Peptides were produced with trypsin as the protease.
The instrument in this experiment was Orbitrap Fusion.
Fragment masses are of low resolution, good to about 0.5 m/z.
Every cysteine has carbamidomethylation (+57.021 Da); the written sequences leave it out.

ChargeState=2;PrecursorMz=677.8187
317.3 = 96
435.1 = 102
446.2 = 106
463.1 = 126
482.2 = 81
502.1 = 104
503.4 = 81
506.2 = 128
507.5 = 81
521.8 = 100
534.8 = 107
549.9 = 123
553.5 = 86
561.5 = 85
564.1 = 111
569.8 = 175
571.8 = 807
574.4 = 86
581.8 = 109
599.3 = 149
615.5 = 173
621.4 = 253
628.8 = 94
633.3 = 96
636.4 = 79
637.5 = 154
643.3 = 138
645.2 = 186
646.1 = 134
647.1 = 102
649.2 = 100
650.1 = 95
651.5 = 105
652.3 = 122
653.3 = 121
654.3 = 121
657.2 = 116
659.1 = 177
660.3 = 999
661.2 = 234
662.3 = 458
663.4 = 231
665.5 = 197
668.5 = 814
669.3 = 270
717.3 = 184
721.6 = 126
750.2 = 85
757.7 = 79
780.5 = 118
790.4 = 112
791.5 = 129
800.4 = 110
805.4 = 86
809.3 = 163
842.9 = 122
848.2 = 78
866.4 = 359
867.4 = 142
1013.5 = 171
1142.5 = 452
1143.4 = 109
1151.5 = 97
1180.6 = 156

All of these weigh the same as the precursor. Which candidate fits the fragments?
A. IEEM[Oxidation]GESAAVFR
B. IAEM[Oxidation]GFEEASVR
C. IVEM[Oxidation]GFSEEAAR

Option C: IVEM[Oxidation]GFSEEAAR.

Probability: 0.99
Peaks accounted for:
* 317.3 = y3+
* 446.2 = y4+
* 662.3 = y6+
* 809.3 = y7+
* 866.4 = y8+
* 1013.5 = y9+
* 1142.5 = y10+
* 571.8 = y10++
* 621.4 = y11++
* 780.5 = b7+
* 1180.6 = b11+
* 668.5 = precursor-H2O++
* 663.4 = y6+ isotope
* 867.4 = y8+ isotope
* 1143.4 = y10+ isotope